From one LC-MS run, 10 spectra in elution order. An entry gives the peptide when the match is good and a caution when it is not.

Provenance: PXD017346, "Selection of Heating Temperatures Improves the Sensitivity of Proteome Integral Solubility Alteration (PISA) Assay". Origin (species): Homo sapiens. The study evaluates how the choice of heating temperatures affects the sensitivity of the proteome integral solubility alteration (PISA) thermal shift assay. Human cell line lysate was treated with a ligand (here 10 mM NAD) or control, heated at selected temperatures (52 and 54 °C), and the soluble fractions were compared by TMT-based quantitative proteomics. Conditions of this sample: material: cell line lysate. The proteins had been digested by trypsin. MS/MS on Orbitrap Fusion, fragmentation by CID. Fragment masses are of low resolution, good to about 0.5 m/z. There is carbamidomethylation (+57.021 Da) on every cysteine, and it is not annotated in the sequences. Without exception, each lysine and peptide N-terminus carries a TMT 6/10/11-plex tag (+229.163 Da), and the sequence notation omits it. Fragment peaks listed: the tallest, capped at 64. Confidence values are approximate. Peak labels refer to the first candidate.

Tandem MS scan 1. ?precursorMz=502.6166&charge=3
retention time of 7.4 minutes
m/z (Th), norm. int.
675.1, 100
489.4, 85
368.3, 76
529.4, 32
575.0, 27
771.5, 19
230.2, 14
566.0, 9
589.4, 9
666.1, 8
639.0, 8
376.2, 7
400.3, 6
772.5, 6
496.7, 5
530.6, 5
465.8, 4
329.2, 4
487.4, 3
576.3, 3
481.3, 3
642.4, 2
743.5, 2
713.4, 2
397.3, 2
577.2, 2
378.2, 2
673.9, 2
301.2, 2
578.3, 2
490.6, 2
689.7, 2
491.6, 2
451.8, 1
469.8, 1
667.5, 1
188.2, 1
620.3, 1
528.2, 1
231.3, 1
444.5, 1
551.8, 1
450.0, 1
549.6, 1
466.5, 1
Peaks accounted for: y1 +K at 376.2, y3 +AE at 576.3, y4 +H at 713.4, y6^2 +IE(na) at 489.4, y8^2 +AE at 589.4, b1 +V at 329.2, b2 +A at 400.3, b3 +E at 529.4, b4 +I at 642.4, b5^2 +E(na) at 397.3, b6^2 +H at 465.8, b8^2 +AE at 566.0, y2-H2O at 487.4, p-H2O^3 at 496.7
Shortlist:
#1 VAEIEHAEK, carrying a sodium ion in place of a proton (+21.982 Da) at an undetermined site	0.90
Source protein: T-complex protein 1 subunit beta (CCT2, P78371)

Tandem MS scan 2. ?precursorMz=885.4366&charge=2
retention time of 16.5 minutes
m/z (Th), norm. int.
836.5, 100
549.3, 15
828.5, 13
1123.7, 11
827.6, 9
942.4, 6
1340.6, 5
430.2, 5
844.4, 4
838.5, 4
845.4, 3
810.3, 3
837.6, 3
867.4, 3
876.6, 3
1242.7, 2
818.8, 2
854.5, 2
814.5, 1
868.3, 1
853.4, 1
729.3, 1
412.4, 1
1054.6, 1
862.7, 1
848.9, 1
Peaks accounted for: y4 at 549.3, y7 +PES(ph) at 942.4, y11 at 1340.6, b2 +SL at 430.2, b6 at 828.5, b8 +PE at 1054.6, y7-H3PO4 at 844.4, y11-H3PO4 at 1242.7, b9-H3PO4 at 1123.7, p-H3PO4^2 at 836.5, p-H2O^2 at 876.6
Shortlist:
#1 SLPTTVPES(ph)PNYR	0.85
#2 none of these	0.15
Modified residues: phosphorylation on S9
Elemental formula: C72[13C]4H122N18[15N]O27P
Intensity explained: 81%
Source protein: La-related protein 1 (LARP1, Q6PKG0)

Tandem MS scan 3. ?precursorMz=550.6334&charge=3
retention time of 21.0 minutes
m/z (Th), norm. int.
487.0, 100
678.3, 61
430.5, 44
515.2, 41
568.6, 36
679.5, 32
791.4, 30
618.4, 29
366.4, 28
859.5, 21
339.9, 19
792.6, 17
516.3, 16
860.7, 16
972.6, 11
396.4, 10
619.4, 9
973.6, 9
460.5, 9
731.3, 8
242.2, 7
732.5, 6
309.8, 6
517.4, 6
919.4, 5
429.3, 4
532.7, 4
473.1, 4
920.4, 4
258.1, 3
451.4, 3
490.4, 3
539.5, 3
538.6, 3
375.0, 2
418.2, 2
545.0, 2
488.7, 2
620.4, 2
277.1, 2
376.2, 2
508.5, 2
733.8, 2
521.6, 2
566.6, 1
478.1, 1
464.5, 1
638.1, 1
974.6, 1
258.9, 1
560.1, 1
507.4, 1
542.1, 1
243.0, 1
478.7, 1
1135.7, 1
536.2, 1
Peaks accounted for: y3 +NER at 418.2, y4 +P at 515.2, y4^2 at 258.1, y5 +Y at 678.3, y5^2 at 339.9, y6 +I at 791.4, y6^2 at 396.4, y7 +Q at 919.4, y7^2 at 460.5, b2 +PY at 490.4, b3 +Q at 618.4, b4 +L at 731.3, b4^2 at 366.4, b5 +Q at 859.5, b5^2 at 430.5, b6 +I at 972.6, b6^2 at 487.0, b7^2 +Y at 568.6, y7-H2O^2 at 451.4, y4 iso1 at 516.3, b3 iso1 at 619.4, y6 iso1 at 792.6, y7 iso1 at 920.4
Shortlist:
#1 PYQLQIYPNER	0.99
Modified residues: only the fixed ones
Elemental formula: C73[13C]4H117N18[15N]O21
Intensity explained: 79%
Source protein: Dipeptidyl peptidase 9 (DPP9, Q86TI2)

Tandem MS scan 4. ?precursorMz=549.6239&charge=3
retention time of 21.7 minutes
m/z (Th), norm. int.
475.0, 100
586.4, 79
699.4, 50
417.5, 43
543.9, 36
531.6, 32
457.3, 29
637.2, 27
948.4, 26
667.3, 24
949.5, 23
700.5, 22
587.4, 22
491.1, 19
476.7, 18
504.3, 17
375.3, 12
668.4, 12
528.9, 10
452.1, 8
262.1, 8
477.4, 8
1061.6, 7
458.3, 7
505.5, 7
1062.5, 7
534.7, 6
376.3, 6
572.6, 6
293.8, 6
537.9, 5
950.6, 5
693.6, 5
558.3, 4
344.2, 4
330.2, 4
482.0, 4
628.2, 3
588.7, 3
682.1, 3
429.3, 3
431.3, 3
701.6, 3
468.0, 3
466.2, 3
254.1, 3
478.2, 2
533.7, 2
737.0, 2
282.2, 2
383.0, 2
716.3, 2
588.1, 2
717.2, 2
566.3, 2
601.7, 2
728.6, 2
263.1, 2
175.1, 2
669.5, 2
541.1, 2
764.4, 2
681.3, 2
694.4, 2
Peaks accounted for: y1 +R at 175.1, y2 +S at 262.1, y3 +I at 375.3, y4 +E at 504.3, y5 +Y at 667.3, y6 +P at 764.4, y6^2 at 383.0, y7^2 +S(-h2o) at 417.5, y8 +D at 948.4, y8^2 at 475.0, y9 +I at 1061.6, y9^2 at 531.6, b1 +N at 344.2, b2 +I at 457.3, b3 +E at 586.4, b4 +I at 699.4, b7^2 +DS(-h2o)P at 491.1, b9^2 +YE at 637.2, b10^2 +I at 693.6, b11^2 +S at 737.0, a2 at 429.3, a3 at 558.3, p-H2O^3 at 543.9, b2 iso1 at 458.3, y4 iso1 at 505.5, b3 iso1 at 587.4, y5 iso1 at 668.4, b4 iso1 at 700.5
Shortlist:
#1 NIEIDS(-h2o)PYEISR	0.70
#2 NIEID(-h2o)SPYEISR	0.20
The peaks do not settle the modification site.
Source protein: Dolichyl-diphosphooligosaccharide--protein glycosyltransferase subunit 1 (RPN1, P04843)

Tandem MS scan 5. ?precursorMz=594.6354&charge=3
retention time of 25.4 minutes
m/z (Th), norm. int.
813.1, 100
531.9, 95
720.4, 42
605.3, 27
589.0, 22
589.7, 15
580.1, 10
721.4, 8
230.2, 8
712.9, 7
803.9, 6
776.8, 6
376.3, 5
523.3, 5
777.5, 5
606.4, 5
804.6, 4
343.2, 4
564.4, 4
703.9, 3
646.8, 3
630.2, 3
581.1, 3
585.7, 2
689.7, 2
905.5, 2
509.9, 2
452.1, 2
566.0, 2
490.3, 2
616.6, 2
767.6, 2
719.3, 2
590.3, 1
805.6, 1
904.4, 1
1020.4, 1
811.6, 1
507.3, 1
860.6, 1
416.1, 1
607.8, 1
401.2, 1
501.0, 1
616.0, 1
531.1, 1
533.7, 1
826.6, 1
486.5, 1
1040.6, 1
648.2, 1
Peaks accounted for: none made
Shortlist: unassigned

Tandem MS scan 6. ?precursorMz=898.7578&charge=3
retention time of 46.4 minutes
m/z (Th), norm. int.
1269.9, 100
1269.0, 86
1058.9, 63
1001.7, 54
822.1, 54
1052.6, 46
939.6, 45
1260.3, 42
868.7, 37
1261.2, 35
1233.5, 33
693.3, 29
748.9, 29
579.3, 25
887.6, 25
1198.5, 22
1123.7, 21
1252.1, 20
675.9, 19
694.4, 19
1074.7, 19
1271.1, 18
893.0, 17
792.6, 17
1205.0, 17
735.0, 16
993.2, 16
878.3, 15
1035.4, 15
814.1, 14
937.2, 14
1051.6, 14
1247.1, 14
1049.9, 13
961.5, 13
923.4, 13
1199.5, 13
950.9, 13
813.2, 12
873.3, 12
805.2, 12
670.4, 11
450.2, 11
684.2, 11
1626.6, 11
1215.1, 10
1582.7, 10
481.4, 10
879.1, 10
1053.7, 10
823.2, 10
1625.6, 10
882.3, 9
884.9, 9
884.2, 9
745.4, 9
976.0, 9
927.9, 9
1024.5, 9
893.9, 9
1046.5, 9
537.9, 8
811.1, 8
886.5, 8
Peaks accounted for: y4 at 579.3, y5 +N at 693.3, y8 +TQE at 1051.6, y9 +F at 1198.5, y13^2 at 822.1, y14^2 +I at 878.3, b2 +GY at 450.2, b6 at 939.6, b7 +I at 1052.6, b11^2 at 748.9, b14^2 +FTQ at 937.2, b15^2 +E at 1001.7, b16^2 +N at 1058.9, b19^2 +PFC at 1260.3, a7 at 1024.5, p-H2O^3 at 893.0, b7 iso1 at 1053.7, y9 iso1 at 1199.5
Shortlist:
#1 GYFNNNIPPVEFTQENPFCR plus a sodium ion in place of a proton (+21.982 Da), site not determined	0.90
Source protein: Nucleoporin p54 (NUP54, Q7Z3B4)

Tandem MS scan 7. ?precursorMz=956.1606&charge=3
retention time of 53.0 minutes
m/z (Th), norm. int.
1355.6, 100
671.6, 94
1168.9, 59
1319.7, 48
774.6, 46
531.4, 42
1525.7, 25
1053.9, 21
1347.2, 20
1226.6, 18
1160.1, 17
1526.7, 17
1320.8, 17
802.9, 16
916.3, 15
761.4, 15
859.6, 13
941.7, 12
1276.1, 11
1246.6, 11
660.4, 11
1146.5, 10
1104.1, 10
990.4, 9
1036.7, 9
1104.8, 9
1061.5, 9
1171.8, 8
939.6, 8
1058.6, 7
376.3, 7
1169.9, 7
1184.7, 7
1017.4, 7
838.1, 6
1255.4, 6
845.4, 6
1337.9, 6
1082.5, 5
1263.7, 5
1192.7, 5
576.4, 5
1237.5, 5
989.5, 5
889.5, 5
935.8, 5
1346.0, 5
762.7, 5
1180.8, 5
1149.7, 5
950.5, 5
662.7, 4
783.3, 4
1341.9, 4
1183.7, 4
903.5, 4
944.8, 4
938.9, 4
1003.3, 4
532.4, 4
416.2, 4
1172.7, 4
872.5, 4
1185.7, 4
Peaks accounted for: none made
Shortlist: no reliable match

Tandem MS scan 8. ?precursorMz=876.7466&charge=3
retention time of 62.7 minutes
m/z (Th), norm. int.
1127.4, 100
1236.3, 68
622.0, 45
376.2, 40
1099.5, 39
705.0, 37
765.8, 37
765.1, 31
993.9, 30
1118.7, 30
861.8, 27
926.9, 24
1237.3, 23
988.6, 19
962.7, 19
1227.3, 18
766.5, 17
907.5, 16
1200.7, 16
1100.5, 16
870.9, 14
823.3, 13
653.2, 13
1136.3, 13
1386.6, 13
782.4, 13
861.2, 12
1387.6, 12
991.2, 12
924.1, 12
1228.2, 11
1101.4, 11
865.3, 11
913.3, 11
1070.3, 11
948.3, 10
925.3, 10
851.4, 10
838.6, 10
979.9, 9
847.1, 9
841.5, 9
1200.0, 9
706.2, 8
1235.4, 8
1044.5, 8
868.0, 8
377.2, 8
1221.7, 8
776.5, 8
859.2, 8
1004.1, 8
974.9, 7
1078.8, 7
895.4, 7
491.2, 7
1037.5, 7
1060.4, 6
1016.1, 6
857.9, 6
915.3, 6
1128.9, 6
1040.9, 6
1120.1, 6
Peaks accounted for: y1 +K at 376.2, y2 +D at 491.2, y5 +ATL at 776.5, y6 +M at 907.5, y9^2 +AIE(na) at 622.0, y12^2 +TAD at 765.8, y13^2 +D at 823.3, y15^2 +MA at 924.1, y16^2 +E at 988.6, y18^2 +ME at 1118.7, b3 +YME at 653.2, b4 +E at 782.4, b5 +M at 913.3, b7 +AD at 1099.5, b8 +T at 1200.7, b10 +AD at 1386.6, b13^2 +AIE(na) at 861.8, b14^2 +M at 926.9, b15^2 +A at 962.7, b18^2 +TLD at 1127.4, b5-H2O at 895.4, b16-H2O^2 at 1004.1, b17-H2O^2 at 1060.4, p-H2O^3 at 870.9, y1 iso1 at 377.2, b7 iso1 at 1100.5, b10 iso1 at 1387.6
Shortlist:
#1 YMEEMADTADAIEMATLDK plus a sodium ion in place of a proton (+21.982 Da), site not determined	0.90
Source protein: Dynactin subunit 1 (DCTN1, Q14203)

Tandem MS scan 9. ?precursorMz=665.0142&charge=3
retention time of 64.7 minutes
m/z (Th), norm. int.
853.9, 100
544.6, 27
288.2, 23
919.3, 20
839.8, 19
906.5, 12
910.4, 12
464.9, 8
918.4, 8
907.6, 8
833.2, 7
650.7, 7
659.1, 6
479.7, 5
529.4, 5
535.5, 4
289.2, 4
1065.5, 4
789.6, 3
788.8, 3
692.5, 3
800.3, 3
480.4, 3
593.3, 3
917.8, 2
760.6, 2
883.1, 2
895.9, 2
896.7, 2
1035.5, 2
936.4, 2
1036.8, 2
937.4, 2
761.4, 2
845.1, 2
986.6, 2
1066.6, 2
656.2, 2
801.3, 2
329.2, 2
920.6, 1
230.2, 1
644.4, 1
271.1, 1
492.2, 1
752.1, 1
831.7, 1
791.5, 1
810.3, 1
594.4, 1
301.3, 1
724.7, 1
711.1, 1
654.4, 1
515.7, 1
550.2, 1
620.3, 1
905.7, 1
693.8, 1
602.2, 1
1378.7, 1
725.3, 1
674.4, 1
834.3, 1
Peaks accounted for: y2 +IR at 288.2, y8 at 936.4, y9^2 +E(na) at 544.6, y14^2 at 833.2, b3 +VYT at 593.3, b4 +V at 692.5, b6 +VD at 906.5, b7^2 +E(na) at 529.4, b11^2 at 760.6, b12^2 +G at 788.8, b13^2 +E at 853.9, b14^2 +I at 910.4, y8-H2O at 918.4, y9-H2O^2 at 535.5, b3 iso1 at 594.4, b6 iso1 at 907.6
Shortlist:
#1 VYTVVDEMFLAGEIR with a sodium ion in place of a proton (+21.982 Da) (unlocalised)	0.90
Source protein: AP-2 complex subunit sigma (AP2S1, P53680)

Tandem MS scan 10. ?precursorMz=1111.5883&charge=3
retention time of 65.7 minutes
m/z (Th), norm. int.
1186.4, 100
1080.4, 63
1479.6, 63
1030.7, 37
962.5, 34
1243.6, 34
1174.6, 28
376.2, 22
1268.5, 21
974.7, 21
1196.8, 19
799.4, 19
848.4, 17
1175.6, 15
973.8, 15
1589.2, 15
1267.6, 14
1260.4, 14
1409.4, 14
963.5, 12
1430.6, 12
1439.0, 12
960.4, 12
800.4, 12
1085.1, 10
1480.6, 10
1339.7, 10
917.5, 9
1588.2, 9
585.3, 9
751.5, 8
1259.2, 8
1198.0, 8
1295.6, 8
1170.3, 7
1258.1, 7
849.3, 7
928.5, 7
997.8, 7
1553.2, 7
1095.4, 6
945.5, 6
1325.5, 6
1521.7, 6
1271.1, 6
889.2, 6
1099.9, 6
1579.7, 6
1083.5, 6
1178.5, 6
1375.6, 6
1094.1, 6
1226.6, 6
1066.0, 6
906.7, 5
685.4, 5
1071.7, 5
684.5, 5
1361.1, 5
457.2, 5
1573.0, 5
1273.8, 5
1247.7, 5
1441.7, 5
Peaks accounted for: y1 +K at 376.2, y4 +PYD at 751.5, y5 +P at 848.4, y6 +N at 962.5, y8 +PD(na) at 1196.8, y9 +V at 1295.6, y11 +LI at 1521.7, y20^2 at 1267.6, y23^2 +QVD at 1439.0, b2 +NI at 457.2, b3 +Q at 585.3, b4 +V at 684.5, b5 +D at 799.4, b6 +E at 928.5, b9 +ANL at 1226.6, b10 +L at 1339.7, b14^2 at 906.7, b19^2 at 1186.4, b20^2 +N at 1243.6, b24^2 at 1479.6, y6-NH3 at 945.5, y8-H2O at 1178.5, b5 iso1 at 800.4, y5 iso1 at 849.3, y6 iso1 at 963.5
Shortlist:
#1 NIQVDEANLLTWQGLIVPDNPPYDK and a sodium ion in place of a proton (+21.982 Da), position not fixed by the fragments	0.90
Source protein: Ubiquitin-conjugating enzyme E2 L3 (UBE2L3, P68036)